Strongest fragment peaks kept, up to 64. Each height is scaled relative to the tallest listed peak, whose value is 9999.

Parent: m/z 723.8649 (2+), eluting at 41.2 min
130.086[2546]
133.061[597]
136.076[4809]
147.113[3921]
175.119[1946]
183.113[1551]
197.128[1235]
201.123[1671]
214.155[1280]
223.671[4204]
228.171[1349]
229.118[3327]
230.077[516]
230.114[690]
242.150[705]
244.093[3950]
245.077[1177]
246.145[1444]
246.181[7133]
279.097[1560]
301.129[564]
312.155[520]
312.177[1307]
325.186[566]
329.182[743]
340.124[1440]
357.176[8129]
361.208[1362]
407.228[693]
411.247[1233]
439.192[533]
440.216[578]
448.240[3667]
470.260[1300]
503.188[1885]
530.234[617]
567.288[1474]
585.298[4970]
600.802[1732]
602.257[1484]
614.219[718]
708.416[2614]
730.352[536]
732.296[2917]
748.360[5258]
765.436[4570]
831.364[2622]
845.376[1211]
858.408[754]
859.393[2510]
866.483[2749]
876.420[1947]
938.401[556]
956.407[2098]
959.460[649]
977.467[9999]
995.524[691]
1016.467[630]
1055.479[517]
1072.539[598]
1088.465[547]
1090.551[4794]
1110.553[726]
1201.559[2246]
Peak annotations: y8 977.47 | b3 357.18 | y2 246.18 | y6 748.36 | y5 585.30 | immonium Y 136.08 | y9 1090.55 | int. DQ 244.09 | y1 147.11 | y4 448.24 | b2 229.12 | y1-NH3 130.09 | y7-NH3 859.39 | y7 876.42 | int. YHSD 503.19 | y10-H2O(2+) 600.80 | a2 201.12 | y5-H2O 567.29 | int. HSD 340.12 | y3 361.21 | y2-H2O 228.17 | b4 470.26 | int. QL-CO 214.16 | y7-H2O 858.41 | a3 329.18 | int. QL 242.15 | int. TQ 230.11 | y8-H2O 959.46 | int. TQYH 530.23 | y9-H2O 1072.54 | int. YH 301.13 | y6-H2O 730.35 | int. HSDV 439.19
ID: LDQLTQYHSDVK
Assignment confidence: 0.99
Alternatives: -
Elemental formula: C63H99N17O22
Theoretical neutral mass: 1445.7151 Da
Mass error: +0.1 ppm
Backbone bonds with an ion: 10 of 11

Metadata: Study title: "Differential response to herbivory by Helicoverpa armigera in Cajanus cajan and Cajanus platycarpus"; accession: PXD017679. The sample was taken from Cajanus cajan. Experimental condition: material: leaf. Proteins were proteolysed with trypsin. The instrument was Q Exactive HF.